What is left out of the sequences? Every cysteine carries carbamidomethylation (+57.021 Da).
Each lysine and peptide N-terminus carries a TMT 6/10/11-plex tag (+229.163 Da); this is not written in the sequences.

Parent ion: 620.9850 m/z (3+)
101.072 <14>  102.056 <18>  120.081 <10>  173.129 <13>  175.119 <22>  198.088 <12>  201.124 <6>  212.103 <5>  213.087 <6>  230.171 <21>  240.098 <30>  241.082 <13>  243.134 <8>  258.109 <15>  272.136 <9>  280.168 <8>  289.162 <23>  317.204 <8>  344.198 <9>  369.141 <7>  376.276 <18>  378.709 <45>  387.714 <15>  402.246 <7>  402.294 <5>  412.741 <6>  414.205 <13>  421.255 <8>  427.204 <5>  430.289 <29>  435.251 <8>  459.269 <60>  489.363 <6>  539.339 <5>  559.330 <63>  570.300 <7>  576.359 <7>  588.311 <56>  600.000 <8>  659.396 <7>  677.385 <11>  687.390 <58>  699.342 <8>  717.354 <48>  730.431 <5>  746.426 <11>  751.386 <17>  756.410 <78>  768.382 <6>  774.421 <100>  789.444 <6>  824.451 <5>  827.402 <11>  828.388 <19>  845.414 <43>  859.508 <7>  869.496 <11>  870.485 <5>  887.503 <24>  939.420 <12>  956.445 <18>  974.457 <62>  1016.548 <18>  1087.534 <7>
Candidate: SIEQSIEQEEGLNR (confident, 99%)
Modifications: only the fixed ones
Formula: C74[13C]4H130N21[15N]O30
Theoretical neutral mass: 1859.9428 Da
Matched intensity: 78%
Bond coverage: 13 of 13
Protein: Syntaxin-1A (Stx1a, O35526)
Protein positions: 95-108
Organism: Mus musculus
Order taken from the database: none
Labelled peaks:
  774.421 b5
  756.410 b5-H2O
  559.330 b3
  974.457 y8
  459.269 y4
  687.390 b4
  588.311 y5
  717.354 y6
  845.414 y7
  240.098 internal EQ-H2O
  430.289 b2
  887.503 b6
  289.162 y2
  175.119 y1
  230.171 intact tag
  828.388 y7-NH3
  956.445 y8-H2O
  1016.548 b7
  102.056 Imm-E
  258.109 internal EQ
  101.072 Imm-Q
  414.205 y7-H2O^2
  173.129 internal SI-CO
  827.402 y7-H2O
  746.426 a5
  869.496 b6-H2O
  272.136 y2-NH3
  699.342 y6-H2O
  243.134 internal IE
  317.204 b1
  570.300 y5-H2O
  859.508 a6
  402.246 y3
  1087.534 y9
  659.396 a4
  201.124 internal SI
  402.294 a2
  870.485 b6-NH3

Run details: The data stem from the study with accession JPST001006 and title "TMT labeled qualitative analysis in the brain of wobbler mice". The specimen is from Mus musculus. The study compares brain proteomes of wobbler mice, a model of amyotrophic lateral sclerosis (ALS), with wild-type littermates. Samples were TMT-labelled, pooled and fractionated at high pH; each run is one fraction of the pooled mixture. Sample conditions: material: brain; tmt mix: wobbler and wild type; fraction: 12. enzyme=trypsin. The measurements were made on Q Exactive.